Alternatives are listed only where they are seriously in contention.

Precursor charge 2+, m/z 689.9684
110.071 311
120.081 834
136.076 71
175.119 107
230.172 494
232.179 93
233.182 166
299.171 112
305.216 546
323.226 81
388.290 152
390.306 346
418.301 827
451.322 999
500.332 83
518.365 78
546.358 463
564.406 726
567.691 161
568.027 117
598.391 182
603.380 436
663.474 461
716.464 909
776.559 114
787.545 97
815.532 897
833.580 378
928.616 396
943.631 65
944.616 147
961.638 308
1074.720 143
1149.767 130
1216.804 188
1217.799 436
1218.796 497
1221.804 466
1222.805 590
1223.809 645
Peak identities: 451.322 y1, 564.406 y2, 663.474 y3, 776.559 y4, 833.580 y5, 961.638 y6, 418.301 b1, 546.358 b2, 603.380 b3, 716.464 b4, 815.532 b5, 928.616 b6, 944.616 y6-NH3, 390.306 a1, 518.365 a2, 299.171 int QGL, 305.216 intact tag
Candidates:
1) [TMTpro]-LQGLVLK[TMTpro] [99%]
Elemental formula: C52[13C]14H117N11[15N]4O15 | Precursor error: +1.3 ppm | Protein match: Serine/threonine-protein kinase Nek9 (NEK9, Q8TD19) | Location: 902-908 | Species: Homo sapiens | Measured neutral mass: 1377.922 Da

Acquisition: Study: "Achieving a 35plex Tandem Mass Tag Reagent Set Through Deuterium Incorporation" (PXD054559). Sampled organism(s): Homo sapiens. Recorded for this sample: material: cells. Proteins were cut into peptides with trypsin. The data were collected using HCD fragmentation.